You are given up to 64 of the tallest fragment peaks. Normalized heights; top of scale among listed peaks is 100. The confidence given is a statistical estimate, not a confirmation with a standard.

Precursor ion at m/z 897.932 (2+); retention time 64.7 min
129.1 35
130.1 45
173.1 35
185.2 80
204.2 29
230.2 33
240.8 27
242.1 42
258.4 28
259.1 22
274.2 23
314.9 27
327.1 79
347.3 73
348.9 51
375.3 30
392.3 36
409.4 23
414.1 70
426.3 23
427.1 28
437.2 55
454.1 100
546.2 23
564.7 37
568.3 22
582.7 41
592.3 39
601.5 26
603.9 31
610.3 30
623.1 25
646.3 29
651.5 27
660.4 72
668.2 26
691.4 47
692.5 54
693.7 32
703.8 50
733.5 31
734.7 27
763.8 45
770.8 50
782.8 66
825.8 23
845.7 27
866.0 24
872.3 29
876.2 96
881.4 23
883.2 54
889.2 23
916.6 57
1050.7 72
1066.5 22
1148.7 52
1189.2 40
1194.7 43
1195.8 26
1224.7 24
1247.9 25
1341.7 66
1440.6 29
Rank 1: (+57.02)-SPLVFGSTEEVEC(+57.02)VGK, probability 80% / anything else, probability 20%
Fragment assignments: 129.1 y1-H2O, 204.2 y2, 242.1 b2, 327.1 a3, 426.3 a4, 454.1 b4, 592.3 y5, 601.5 b5, 691.4 y6, 825.8 y15²⁺, 889.2 parent-H2O²⁺, 1050.7 y9, 1194.7 y11, 1195.8 y11 iso1, 1341.7 y12, 1440.6 y13

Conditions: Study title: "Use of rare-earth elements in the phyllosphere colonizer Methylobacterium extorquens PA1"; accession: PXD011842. The biological material was derived from Methylorubrum extorquens PA1. Conditions of this sample: strain: PA1; material: bacterial cells. Digestion was done with trypsin. Fragment spectra were generated by HCD and measured on Orbitrap Fusion. Fragments were measured at unit resolution, so match them within 0.5 m/z.